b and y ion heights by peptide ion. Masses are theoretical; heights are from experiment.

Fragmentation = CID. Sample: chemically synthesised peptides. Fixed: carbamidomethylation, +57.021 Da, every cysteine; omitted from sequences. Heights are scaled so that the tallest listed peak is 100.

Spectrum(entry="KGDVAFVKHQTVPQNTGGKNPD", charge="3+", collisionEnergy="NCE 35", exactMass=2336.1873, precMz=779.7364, productMz=np.array([655.864, 1027.480, 1054.056, 997.034, 514.244, 1310.722, 746.861, 1105.053, 717.393, 1019.029, 845.488, 932.987, 933.977, 969.495, 606.330, 688.326, 704.391, 810.908, 825.442, 231.098, 802.369, 860.442, 875.965, 555.806, 587.278, 1126.549, 345.140, 471.256, 618.325, 768.420, 982.547, 1227.596, 400.219, 678.331, 1076.543, 1110.605, 301.151, 491.777, 904.476, 473.235, 530.257, 1211.653]), RelativeIntensity=np.array([100, 77, 45, 44, 20, 20, 19, 19, 14, 13, 12, 11, 9, 9, 8, 7, 7, 7, 7, 6, 6, 6, 6, 5, 5, 5, 4, 4, 4, 4, 4, 4, 3, 3, 3, 3, 2, 2, 2, 1, 1, 1]), assignment=["b12++", "y10+", "b20++", "b19++", "y10++", "b12+", "y14++", "y21++", "b7+", "y19++", "b8+", "b18++", "y17++", "y18++", "b11++", "y7+", "b13++", "y15++", "b15++", "y2+", "y8+", "y16++", "b16++", "b10++", "y6+", "y11+", "y3+", "b5+", "b6+", "b14++", "b9+", "y12+", "b4+", "y13++", "y20++", "b10+", "b3+", "b9++", "b17++", "y4+", "y5+", "b11+"])

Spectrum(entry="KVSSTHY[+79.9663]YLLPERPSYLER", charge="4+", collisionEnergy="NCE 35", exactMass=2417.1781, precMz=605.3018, productMz=np.array([731.012, 764.394, 573.799, 768.414, 580.309, 636.805, 686.883, 889.929, 630.341, 593.622, 442.189, 523.721, 382.701, 639.308, 702.001, 320.674, 460.751, 512.612, 552.271, 584.622, 640.341, 667.341, 672.991, 420.563, 503.282, 525.272, 749.853, 228.171, 458.258, 705.682, 1001.477, 1046.434, 1159.518]), RelativeIntensity=np.array([100, 98, 46, 25, 22, 21, 20, 18, 15, 14, 10, 9, 7, 7, 7, 4, 4, 3, 3, 3, 3, 3, 3, 2, 2, 2, 2, 1, 1, 1, 1, 1, 1]), assignment=["y17+++", "y6+", "y9++", "y12++", "y4+", "b10++", "y11++", "y13++", "y10++", "y13+++", "b7++", "b8++", "y6++", "y14+++", "y16+++", "b6++", "y7++", "y12+++", "b13+++", "b14+++", "b6+", "y5+", "y15+++", "y10+++", "b5+", "y8++", "b12++", "b2+", "y11+++", "b17+++", "b16++", "b8+", "b9+"])

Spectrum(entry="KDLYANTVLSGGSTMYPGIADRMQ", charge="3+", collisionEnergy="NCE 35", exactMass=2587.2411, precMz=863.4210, productMz=np.array([887.440, 851.411, 842.395, 1221.593, 1050.504, 790.388, 620.282, 444.224, 1156.073, 769.880, 806.404, 733.366, 984.990, 1181.544, 1078.022, 1018.557, 1020.509, 525.755, 905.473, 549.245, 785.853, 1230.580, 742.337, 999.475, 1701.815, 1105.589, 704.359, 705.357, 1173.067, 591.314, 713.826, 928.448, 942.453, 891.929, 610.320, 641.800, 685.316, 899.938, 1034.993, 1116.525, 1538.752, 434.218, 1219.632, 1282.592, 395.697, 520.277, 581.809, 1162.610, 1407.711, 1483.667, 278.117, 296.160, 403.706, 1369.624]), RelativeIntensity=np.array([100, 89, 79, 79, 38, 33, 30, 24, 23, 18, 17, 15, 15, 14, 13, 12, 12, 11, 11, 10, 10, 10, 9, 9, 9, 8, 7, 7, 7, 6, 6, 6, 6, 5, 4, 4, 4, 4, 4, 4, 4, 3, 3, 3, 2, 2, 2, 2, 2, 2, 1, 1, 1, 1]), assignment=["y8+", "b16++", "y16++", "b23++", "y9+", "y7+", "y5+", "y8++", "b22++", "b15++", "b7+", "y6+", "b19++", "y10+", "b21++", "b9+", "b20++", "y9++", "b8+", "y4+", "y15++", "y23++", "y14++", "y19++", "b16+", "b10+", "b14++", "b6+", "y22++", "b5+", "y13++", "b18++", "y18++", "y17++", "b12++", "y11++", "y12++", "b17++", "y20++", "y21++", "b15+", "y3+", "b12+", "y11+", "y7++", "b4+", "b11++", "b11+", "b14+", "y14+", "y2+", "b5++", "b7++", "y12+"])

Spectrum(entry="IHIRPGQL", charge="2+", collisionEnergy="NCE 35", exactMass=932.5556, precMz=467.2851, productMz=np.array([683.420, 410.743, 251.150, 401.738, 520.335, 570.336, 414.235, 364.234, 802.468, 674.410, 820.479]), RelativeIntensity=np.array([100, 95, 61, 39, 23, 22, 21, 18, 5, 3, 2]), assignment=["y6+", "y7++", "b2+", "b7++", "b4+", "y5+", "y4+", "b3+", "b7+", "b6+", "y7+"])

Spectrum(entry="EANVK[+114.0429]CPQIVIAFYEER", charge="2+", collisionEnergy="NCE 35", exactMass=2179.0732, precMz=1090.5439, productMz=np.array([1364.721, 1524.752, 814.373, 1026.526, 927.457, 743.336, 883.948, 596.267, 1366.715, 816.367, 1766.889, 933.483, 1154.562, 990.504, 1139.609, 1253.631, 656.336, 1437.752, 1584.820, 433.204, 1041.478, 1747.884, 414.198, 1267.668, 762.879, 1026.023, 938.967, 1876.926]), RelativeIntensity=np.array([100, 72, 50, 41, 33, 23, 23, 17, 16, 13, 12, 11, 10, 9, 9, 9, 8, 7, 7, 4, 4, 4, 3, 3, 2, 2, 1, 1]), assignment=["y11+", "y12+", "y6+", "y8+", "y7+", "y5+", "y13++", "y4+", "b11+", "b6+", "y13+", "y14++", "b9+", "y15++", "y9+", "b10+", "b5+", "b12+", "b13+", "y3+", "b8+", "b14+", "b4+", "y10+", "y12++", "y16++", "b15++", "b15+"])

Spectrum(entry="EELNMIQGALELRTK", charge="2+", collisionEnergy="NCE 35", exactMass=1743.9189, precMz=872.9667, productMz=np.array([1015.589, 887.531, 743.924, 759.472, 1128.674, 808.445, 517.346, 646.388, 687.382, 830.509, 1259.714, 617.260, 404.262, 730.344, 799.914, 1228.588, 858.403, 986.461, 1373.757, 1497.773, 630.361, 749.390, 1099.545, 372.177, 444.269, 486.219, 564.840, 1341.672, 1486.841, 1598.821, 508.298, 915.424, 1615.884]), RelativeIntensity=np.array([100, 69, 54, 49, 46, 38, 36, 28, 23, 23, 21, 18, 15, 13, 13, 13, 10, 10, 10, 10, 8, 8, 8, 5, 5, 5, 5, 5, 5, 5, 3, 3, 3]), assignment=["y9+", "y8+", "y13++", "y6+", "y10+", "y14++", "y4+", "y5+", "y12++", "y7+", "y11+", "b5+", "y3+", "b6+", "b14++", "b11+", "b7+", "b9+", "y12+", "b13+", "y11++", "b13++", "b10+", "b3+", "y8++", "b4+", "y10++", "b12+", "y13+", "b14+", "y9++", "b8+", "y14+"])

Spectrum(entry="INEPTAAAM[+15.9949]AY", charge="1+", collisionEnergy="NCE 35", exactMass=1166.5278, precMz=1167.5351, productMz=np.array([986.461, 811.365, 915.424, 768.389, 697.352, 940.408, 613.265, 626.314, 542.228, 1054.451, 454.230, 471.191, 400.154, 555.277, 714.313]), RelativeIntensity=np.array([100, 75, 49, 29, 24, 23, 10, 10, 5, 3, 2, 2, 1, 1, 1]), assignment=["b10+", "y8+", "b9+", "b8+", "b7+", "y9+", "y6+", "b6+", "y5+", "y10+", "b4+", "y4+", "y3+", "b5+", "y7+"])

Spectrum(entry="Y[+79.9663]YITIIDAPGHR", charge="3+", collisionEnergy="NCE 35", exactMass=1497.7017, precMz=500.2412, productMz=np.array([466.252, 734.316, 652.316, 233.630, 269.148, 962.427, 369.199, 383.204, 490.270, 537.289, 326.662, 621.232, 175.119, 546.812, 847.400, 407.100, 520.184, 628.343, 312.178, 439.746, 1033.464, 185.103, 662.802, 765.400, 156.593]), RelativeIntensity=np.array([100, 47, 43, 41, 29, 25, 21, 19, 14, 13, 11, 11, 7, 7, 7, 6, 5, 5, 4, 4, 4, 3, 3, 3, 2]), assignment=["y4+", "b5+", "y6+", "y4++", "y5++", "b7+", "y3+", "y7++", "y9++", "y5+", "y6++", "b4+", "y1+", "y10++", "b6+", "b2+", "b3+", "y11++", "y2+", "y8++", "b8+", "y3++", "b11++", "y7+", "y2++"])

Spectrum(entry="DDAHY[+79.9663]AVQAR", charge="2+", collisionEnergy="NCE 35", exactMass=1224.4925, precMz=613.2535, productMz=np.array([498.227, 462.708, 787.350, 555.740, 544.320, 374.215, 682.187, 439.157, 473.283, 852.292, 753.224, 924.409, 980.351, 246.156, 1051.388, 394.179, 175.119, 526.198]), RelativeIntensity=np.array([100, 60, 53, 37, 24, 12, 12, 11, 10, 9, 8, 7, 6, 5, 4, 2, 1, 1]), assignment=["y8++", "y7++", "y6+", "y9++", "y5+", "y3+", "b5+", "b4+", "y4+", "b7+", "b6+", "y7+", "b8+", "y2+", "b9+", "y6++", "y1+", "b9++"])

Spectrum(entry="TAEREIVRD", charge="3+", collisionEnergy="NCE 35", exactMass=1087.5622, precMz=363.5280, productMz=np.array([458.746, 494.265, 173.092, 389.214, 394.225, 458.236, 350.685]), RelativeIntensity=np.array([100, 42, 7, 7, 4, 2, 1]), assignment=["y7++", "y8++", "b2+", "y3+", "y6++", "b4+", "b6++"])

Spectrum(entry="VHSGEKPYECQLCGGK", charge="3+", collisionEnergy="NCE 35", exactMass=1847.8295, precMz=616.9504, productMz=np.array([806.858, 763.342, 237.135, 1211.518, 822.360, 670.310, 324.167, 421.186, 534.270, 823.359, 851.869, 951.402, 662.329]), RelativeIntensity=np.array([100, 24, 15, 5, 4, 3, 2, 2, 2, 2, 2, 2, 1]), assignment=["y14++", "y13++", "b2+", "y10+", "y7+", "y11++", "b3+", "y4+", "y5+", "b14++", "b15++", "y8+", "y6+"])

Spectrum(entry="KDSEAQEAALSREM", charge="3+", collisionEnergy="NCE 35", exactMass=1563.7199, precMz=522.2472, productMz=np.array([708.342, 643.820, 635.318, 465.712, 565.770, 435.202, 430.193, 706.355, 930.416, 244.129, 318.163, 531.241, 718.820, 279.101, 394.675, 166.084, 617.790, 659.299, 788.342, 859.379, 353.681, 389.200, 777.392, 150.058, 330.153, 453.721, 460.204, 553.269, 661.306]), RelativeIntensity=np.array([100, 46, 31, 25, 23, 20, 18, 14, 8, 6, 6, 6, 6, 5, 5, 4, 4, 4, 4, 4, 3, 3, 3, 2, 2, 2, 2, 2, 2]), assignment=["b13++", "b12++", "y5+", "b9++", "b11++", "y3+", "b8++", "y6+", "b9+", "b2+", "y5++", "b5+", "y13++", "y2+", "b7++", "b3++", "y11++", "b6+", "b7+", "b8+", "y6++", "y7++", "y7+", "y1+", "b6++", "y8++", "b4+", "y10++", "y12++"])

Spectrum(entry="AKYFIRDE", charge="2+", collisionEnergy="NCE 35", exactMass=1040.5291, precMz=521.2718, productMz=np.array([842.404, 679.341, 200.139, 447.745, 363.203, 532.273, 485.753, 419.188, 510.271, 623.355, 779.456, 263.087, 390.232, 421.706]), RelativeIntensity=np.array([100, 41, 22, 21, 14, 14, 13, 10, 6, 4, 3, 2, 1, 1]), assignment=["y6+", "y5+", "b2+", "b7++", "b3+", "y4+", "y7++", "y3+", "b4+", "b5+", "b6+", "y2+", "b6++", "y6++"])